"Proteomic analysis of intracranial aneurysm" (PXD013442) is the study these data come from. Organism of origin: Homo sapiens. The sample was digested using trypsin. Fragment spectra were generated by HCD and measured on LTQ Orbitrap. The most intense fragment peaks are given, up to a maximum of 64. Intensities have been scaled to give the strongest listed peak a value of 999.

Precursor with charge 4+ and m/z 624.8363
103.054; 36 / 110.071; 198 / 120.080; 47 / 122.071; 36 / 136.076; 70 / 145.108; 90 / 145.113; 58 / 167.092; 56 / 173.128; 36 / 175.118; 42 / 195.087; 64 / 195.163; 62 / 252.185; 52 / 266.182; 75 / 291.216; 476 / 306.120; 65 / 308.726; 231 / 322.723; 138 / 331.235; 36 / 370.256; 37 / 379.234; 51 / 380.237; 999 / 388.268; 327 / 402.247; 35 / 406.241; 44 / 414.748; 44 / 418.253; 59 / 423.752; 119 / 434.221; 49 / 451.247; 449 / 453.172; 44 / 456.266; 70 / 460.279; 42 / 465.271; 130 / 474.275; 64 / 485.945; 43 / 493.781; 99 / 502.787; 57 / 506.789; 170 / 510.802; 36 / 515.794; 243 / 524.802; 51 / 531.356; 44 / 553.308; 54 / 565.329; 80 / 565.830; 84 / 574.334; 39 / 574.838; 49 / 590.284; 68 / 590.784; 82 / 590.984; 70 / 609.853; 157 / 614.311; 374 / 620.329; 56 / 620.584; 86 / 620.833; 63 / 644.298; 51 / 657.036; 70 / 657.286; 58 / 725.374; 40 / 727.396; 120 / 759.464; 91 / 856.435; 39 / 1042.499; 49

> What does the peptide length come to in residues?
Residue count: 18.

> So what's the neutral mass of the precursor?
That works out to 2495.316 Da: (m/z − 1.00728) × 4.

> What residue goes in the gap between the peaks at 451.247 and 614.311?
The spacing of 163.064 matches tyrosine (Y), whose residue mass is 163.063.

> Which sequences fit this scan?
(+144.10)-K(+144.10)NLDSTTVAVHGEEIYC(+57.02)K(+144.10) (prob. 0.99)

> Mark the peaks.
380.237: b4++; 291.216: y1; 451.247: y2; 614.311: y3; 515.794: b7-H2O++; 110.071: Imm-H; 609.853: b9++; 322.723: b3++; 465.271: b6-H2O++; 727.396: y4; 423.752: b5++; 759.464: b4; 620.584: prec-NH3++++; 565.830: b8-H2O++ M+1; 590.784: y8++ M+1; 565.329: b8-H2O++; 266.182: b2++; 136.076: Imm-Y; 590.284: y8++; 195.087: internal HG; 474.275: b6++; 620.833: prec-NH3++++ M+1; 620.329: prec-H2O++++; 167.092: internal HG-CO; 524.802: b7++; 1042.499: y7; 574.838: b8++ M+1; 434.221: y2-NH3; 414.748: b5-H2O++; 531.356: b2; 453.172: internal HGEE; 574.334: b8++; 856.435: y5

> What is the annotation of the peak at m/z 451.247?
Ion y2 is the peak at m/z 451.247: the last 2 residues (CK), charge 1+.

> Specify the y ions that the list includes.
y1, y2, y3, y4, y5, y7 and y8.